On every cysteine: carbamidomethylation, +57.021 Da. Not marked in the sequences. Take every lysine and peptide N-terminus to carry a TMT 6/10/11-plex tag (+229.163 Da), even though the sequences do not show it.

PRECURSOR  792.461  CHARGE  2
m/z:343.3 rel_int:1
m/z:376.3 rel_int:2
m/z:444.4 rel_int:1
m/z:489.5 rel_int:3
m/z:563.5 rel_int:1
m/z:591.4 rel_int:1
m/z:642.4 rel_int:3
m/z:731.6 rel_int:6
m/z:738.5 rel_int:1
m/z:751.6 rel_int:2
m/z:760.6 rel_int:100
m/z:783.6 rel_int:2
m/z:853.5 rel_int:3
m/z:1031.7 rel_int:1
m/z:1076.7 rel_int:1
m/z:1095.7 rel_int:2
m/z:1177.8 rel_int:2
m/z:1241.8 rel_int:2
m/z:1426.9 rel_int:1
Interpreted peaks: 343.3 (b1+), 376.3 (y1+), 444.4 (b2+), 489.5 (y2+), 563.5 (a3+), 591.4 (b3+), 731.6 (y4+), 738.5 (b4+), 783.6 (precursor-H2O++), 853.5 (b5+), 1095.7 (b7+), 1241.8 (y8+)
Peptide matches:
1. LTFM[Oxidation]DLELK (prob. 90%)
Mods: oxidation on M4; Bond coverage: 7 of 8; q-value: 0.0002; Species: Homo sapiens

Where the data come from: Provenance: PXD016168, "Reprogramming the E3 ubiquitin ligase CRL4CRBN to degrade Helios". Sample source (organism): Homo sapiens. Sample conditions: run type: fraction series; strain: Jurkat; material: cells; health: T-cell acute lymphoblastic leukemia cell line; time: 4 hours; tmt channels: vehicle (DMSO) x3, ALV1 1 µM, ALV2 1 µM; fraction: 18. Protease for the digest: trypsin. Recorded with CID fragmentation (instrument: Orbitrap Fusion Lumos). MS2 resolution: low (0.5 m/z tolerance).